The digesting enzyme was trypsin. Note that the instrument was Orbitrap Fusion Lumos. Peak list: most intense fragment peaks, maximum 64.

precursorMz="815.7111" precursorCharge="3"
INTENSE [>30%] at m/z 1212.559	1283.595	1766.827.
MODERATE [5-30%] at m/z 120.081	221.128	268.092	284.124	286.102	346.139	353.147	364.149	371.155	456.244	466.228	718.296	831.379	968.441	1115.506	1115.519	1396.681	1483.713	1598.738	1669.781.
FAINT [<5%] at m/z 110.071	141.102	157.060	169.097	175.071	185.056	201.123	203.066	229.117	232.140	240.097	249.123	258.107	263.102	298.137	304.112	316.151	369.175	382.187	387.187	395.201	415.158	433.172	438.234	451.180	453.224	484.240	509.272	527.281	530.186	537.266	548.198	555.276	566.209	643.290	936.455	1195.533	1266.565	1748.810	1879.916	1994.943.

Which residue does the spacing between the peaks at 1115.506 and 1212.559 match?
Subtraction gives 97.053, which matches the residue mass of proline (P) (97.053).

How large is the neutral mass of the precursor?
Applying (m/z − 1.00728) × 3 yields 2444.111 Da.

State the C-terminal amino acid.
Arginine, R.

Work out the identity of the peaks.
{"y2": 232.140, "y3": 395.201, "y5": 718.296, "y6": 831.379, "y7": 968.441, "y8": 1115.506, "y9": 1212.559, "y10": 1283.595, "y11": 1396.681, "y12": 1483.713, "y13": 1598.738, "y14": 1669.781, "y15": 1766.827, "y16": 1879.916, "y17": 1994.943, "b2": 203.066, "b3": 304.112, "b4": 451.180, "b5": 566.209, "y9-NH3": 1195.533, "y10-NH3": 1266.565, "y15-H2O": 1748.810, "b2-H2O": 185.056, "b3-H2O": 286.102, "b4-H2O": 433.172, "b5-H2O": 548.198, "a2": 175.071, "int(PA-CO)": 141.102, "int(PA)": 169.097, "int(SI)": 201.123, "int(TF-CO)": 221.128, "int(DL)": 229.117, "int(TF)": 249.123, "int(FD)": 263.102, "int(PAD)": 284.124, "int(DSI-H2O)": 298.137, "int(DSI)": 316.151, "int(TFD-H2O)": 346.139, "int(TFD)": 364.149, "int(PADS)": 371.155, "int(PFH)": 382.187, "int(ADSI)": 387.187, "int(APFH)": 453.224, "int(PADSI)": 484.240, "int(PADSIA)": 555.276, "immonium H": 110.071, "immonium F": 120.081}

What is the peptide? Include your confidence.
DSTFDLPADSIAPFHIC[Carbamidomethyl]YYGR - 0.99

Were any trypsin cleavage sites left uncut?
It has none.

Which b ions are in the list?
b2, b3, b4 and b5.

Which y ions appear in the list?
y2, y3, y5, y6, y7, y8, y9, y10, y11, y12, y13, y14, y15, y16 and y17.